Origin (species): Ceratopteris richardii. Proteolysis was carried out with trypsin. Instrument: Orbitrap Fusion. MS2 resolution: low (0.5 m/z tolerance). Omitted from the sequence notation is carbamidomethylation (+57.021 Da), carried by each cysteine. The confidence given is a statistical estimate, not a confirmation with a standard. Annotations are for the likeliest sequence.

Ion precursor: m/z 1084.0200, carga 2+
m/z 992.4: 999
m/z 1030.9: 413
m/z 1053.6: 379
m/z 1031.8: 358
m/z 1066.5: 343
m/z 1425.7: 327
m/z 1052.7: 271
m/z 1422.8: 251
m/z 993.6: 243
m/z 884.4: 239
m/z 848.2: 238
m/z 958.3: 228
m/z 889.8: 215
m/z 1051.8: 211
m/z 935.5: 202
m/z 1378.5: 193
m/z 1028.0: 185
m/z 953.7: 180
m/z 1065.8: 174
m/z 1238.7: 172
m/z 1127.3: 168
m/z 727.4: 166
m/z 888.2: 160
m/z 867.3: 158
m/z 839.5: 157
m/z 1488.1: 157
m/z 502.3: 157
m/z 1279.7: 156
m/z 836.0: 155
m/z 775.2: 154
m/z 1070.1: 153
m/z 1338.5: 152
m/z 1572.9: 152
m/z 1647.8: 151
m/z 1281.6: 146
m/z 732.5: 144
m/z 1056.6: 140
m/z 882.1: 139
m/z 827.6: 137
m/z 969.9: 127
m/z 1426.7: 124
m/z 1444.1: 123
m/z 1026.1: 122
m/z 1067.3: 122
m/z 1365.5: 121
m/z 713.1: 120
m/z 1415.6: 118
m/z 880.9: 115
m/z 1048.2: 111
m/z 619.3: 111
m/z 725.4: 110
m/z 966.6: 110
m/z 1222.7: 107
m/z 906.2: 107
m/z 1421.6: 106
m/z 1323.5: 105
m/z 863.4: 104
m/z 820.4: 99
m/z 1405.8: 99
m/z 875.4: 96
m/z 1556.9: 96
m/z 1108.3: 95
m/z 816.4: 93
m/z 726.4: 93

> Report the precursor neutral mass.
The m/z less the proton mass (1.00728), all multiplied by 2, is 2166.025 Da.

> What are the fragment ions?
619.3 → y5
732.5 → y6
1425.7 → y12
1572.9 → y13
992.4 → y17 2+
1279.7 → b11
1647.8 → b15
502.3 → y4-H2O or y9 2+
1426.7 → y12 isotope

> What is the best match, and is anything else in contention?
ALPEALFFDCDGVLVDTER (confidence 0.99)

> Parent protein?
Uncharacterized protein (KP509_26G047300, A0A8T2RKF7), residues 72 to 90.

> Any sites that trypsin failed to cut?
The peptide contains none.